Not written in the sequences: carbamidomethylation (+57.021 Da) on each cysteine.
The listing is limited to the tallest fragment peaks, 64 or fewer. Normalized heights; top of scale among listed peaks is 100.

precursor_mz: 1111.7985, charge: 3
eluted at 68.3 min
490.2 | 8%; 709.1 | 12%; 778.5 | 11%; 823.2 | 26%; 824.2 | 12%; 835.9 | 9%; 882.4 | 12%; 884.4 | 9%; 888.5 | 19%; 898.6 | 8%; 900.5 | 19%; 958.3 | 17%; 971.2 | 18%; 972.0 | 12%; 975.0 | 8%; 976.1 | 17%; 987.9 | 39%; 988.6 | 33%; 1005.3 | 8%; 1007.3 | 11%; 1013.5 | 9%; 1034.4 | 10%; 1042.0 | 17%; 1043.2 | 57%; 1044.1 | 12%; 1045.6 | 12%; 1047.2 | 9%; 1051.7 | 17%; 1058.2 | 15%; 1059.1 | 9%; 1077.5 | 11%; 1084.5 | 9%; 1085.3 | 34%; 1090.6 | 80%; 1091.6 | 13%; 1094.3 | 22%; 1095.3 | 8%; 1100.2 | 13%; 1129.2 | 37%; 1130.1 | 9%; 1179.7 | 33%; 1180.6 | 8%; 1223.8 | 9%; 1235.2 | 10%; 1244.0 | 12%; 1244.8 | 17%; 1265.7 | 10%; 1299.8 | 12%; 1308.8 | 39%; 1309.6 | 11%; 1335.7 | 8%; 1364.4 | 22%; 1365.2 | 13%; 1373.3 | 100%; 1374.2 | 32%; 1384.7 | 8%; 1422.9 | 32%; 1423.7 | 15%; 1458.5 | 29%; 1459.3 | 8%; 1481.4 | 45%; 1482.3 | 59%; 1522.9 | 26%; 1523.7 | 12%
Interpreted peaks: y25(2+) at 1373.3, y19(2+) at 1043.2, y24(2+) at 1308.8, y21(2+) at 1129.2, y22(2+) at 1179.7, y26(2+) at 1422.9, y27(2+) at 1458.5, y28(2+) at 1522.9, y16(2+) at 900.5, y17(2+) or b8-H2O at 958.3, b29(3+) at 1051.7, y23(2+) at 1244.0, y14(2+) at 778.5, b9 at 1077.5, y23-H2O(2+) at 1235.2, y15(2+) at 835.9, y9 at 1013.5, y8 at 884.4, y12-H2O at 1335.7, b4 at 490.2
Ranking:
1. CEEAVEEETGDGLDEDSDRAIEGRTATSEY: 99%
Modified residues: only the fixed ones
Formula: C132H205N37O62S
Precursor error: -0.3 ppm
Intensity explained: 39%
Taxon: Homo sapiens
Precursor neutral mass: 3332.374 Da
Order taken from the database: C1-E2, G10-D11, G12-D14, S17-I21, G23-E29

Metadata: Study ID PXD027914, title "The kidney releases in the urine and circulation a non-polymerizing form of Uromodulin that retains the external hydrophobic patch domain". The biological material was derived from Homo sapiens. Sample details: method: Orbitrap Fusion Lumos, chymotrypsin digest, CID. Digestion protease: chymotrypsin. Precursors were fragmented using CID. MS2 resolution: low (0.5 m/z tolerance).